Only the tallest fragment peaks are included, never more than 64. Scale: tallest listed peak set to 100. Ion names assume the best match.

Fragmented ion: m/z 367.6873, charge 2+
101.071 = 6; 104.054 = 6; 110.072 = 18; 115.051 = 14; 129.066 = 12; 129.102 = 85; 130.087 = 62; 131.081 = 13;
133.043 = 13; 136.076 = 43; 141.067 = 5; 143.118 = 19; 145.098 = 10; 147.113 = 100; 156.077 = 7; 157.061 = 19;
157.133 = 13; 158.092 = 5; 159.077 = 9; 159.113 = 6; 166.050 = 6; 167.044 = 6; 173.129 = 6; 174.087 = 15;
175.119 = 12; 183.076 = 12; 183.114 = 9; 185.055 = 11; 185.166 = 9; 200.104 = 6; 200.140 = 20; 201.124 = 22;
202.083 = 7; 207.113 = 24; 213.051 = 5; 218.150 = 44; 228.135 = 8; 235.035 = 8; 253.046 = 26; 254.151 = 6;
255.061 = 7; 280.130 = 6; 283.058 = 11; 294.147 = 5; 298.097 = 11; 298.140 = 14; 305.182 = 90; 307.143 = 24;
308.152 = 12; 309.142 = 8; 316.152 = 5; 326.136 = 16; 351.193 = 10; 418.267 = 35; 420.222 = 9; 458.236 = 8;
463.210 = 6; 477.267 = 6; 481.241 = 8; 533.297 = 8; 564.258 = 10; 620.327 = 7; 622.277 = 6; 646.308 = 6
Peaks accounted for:
147.113 y1 +K
218.150 y2 +A
305.182 y3 +S
418.267 y4 +I
533.297 y5 +D
620.327 y6 +S
202.083 b2 +NS
129.102 y1-H2O
130.087 y1-NH3
200.140 y2-H2O
201.124 y2-NH3
185.055 b2-NH3
174.087 a2
298.140 int SDI-H2O
316.152 int SDI
Top hit: NSDISAK
Probability: 0.99
Competing matches: nothing close
Modifications: none
Elemental formula: C29H51N9O13
Error: -0.8 ppm
Backbone bonds with an ion: 6 of 6
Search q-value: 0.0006
Observed mass: 733.360 Da

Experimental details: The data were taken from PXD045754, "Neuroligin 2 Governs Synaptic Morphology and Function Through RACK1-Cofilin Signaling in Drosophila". Species of origin: Drosophila melanogaster. Sample details: extract: affinity pull-down. The protease used was trypsin. These are HCD spectra acquired on Q Exactive.